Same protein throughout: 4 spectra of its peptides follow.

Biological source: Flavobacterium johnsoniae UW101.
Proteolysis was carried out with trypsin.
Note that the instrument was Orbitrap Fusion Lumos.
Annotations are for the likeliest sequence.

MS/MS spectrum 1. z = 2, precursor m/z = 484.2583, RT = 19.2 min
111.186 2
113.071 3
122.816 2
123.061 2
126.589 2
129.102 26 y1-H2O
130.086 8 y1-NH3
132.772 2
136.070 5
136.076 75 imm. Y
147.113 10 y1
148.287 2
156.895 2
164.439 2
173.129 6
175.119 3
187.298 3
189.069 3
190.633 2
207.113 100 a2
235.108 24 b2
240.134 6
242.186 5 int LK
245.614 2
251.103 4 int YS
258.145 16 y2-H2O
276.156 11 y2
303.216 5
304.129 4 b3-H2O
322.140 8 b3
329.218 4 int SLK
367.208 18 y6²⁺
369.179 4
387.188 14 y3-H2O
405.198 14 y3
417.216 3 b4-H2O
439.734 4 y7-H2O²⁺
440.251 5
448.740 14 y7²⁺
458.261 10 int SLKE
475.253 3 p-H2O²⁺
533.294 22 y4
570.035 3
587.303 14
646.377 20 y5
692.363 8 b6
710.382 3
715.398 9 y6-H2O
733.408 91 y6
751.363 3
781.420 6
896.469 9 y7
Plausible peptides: {"AYSLKEEK": "confident"}

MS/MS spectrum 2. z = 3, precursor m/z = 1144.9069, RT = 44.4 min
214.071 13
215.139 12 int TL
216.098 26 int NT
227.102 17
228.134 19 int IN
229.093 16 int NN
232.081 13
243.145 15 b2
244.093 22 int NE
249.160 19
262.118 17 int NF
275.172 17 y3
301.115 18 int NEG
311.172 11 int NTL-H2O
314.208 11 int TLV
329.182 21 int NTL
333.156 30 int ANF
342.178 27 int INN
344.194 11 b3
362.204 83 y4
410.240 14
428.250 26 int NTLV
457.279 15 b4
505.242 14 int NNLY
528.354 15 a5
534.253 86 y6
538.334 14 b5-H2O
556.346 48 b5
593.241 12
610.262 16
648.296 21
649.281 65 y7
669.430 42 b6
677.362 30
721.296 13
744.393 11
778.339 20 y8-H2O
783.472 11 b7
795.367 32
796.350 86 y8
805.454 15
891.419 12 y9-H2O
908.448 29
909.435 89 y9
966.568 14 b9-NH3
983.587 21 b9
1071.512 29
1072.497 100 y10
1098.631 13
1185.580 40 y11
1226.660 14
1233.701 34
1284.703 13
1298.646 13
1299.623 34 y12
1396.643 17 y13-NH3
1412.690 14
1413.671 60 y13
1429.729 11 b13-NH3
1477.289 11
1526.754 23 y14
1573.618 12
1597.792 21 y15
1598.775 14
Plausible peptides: {"KNTLVINTVNEGYGANFAINNLYLFN[+0.9840]GDSGAK": "confident"}

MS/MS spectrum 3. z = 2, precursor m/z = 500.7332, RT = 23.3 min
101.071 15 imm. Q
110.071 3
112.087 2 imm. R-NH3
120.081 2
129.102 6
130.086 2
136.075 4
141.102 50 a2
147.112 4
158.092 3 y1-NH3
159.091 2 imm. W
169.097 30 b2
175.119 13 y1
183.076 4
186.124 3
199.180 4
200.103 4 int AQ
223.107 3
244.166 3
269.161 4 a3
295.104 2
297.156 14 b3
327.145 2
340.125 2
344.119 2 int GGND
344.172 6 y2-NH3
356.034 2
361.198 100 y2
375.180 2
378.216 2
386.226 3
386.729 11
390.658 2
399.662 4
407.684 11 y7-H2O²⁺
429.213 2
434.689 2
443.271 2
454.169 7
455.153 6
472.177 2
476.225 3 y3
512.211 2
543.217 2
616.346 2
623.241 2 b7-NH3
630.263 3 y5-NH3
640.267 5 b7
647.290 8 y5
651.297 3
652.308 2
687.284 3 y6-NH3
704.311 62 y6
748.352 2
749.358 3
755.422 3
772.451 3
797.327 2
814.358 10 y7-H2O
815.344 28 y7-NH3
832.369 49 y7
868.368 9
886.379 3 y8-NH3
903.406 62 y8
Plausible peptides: {"PAQGGNDWR": "confident"}

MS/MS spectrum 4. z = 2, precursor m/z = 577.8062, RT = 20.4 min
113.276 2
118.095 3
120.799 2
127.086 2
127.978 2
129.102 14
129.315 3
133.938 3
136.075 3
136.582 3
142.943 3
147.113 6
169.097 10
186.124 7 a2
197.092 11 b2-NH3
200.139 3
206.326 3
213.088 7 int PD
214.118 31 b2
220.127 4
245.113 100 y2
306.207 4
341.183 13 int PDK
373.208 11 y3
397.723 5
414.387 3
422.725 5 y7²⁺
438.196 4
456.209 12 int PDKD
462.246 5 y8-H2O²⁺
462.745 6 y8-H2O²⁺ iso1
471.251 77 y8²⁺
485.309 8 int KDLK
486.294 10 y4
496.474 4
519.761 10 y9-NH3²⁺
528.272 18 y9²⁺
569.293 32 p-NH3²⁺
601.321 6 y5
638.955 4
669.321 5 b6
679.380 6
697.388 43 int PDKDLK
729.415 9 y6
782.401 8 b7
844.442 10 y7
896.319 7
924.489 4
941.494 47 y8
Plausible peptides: {"VNPDKDLKPE": "confident"}

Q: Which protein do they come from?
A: PKD domain containing protein (Fjoh_1410, A5FK25).

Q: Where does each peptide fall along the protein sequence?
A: VNPDKDLKPE (152-161), AYSLKEEK (190-197), PAQGGNDWR (200-208), KNTLVINTVNEGYGANFAINNLYLFNGDSGAK (389-420).

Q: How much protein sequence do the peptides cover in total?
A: 59 of 439 amino acid residues (13%).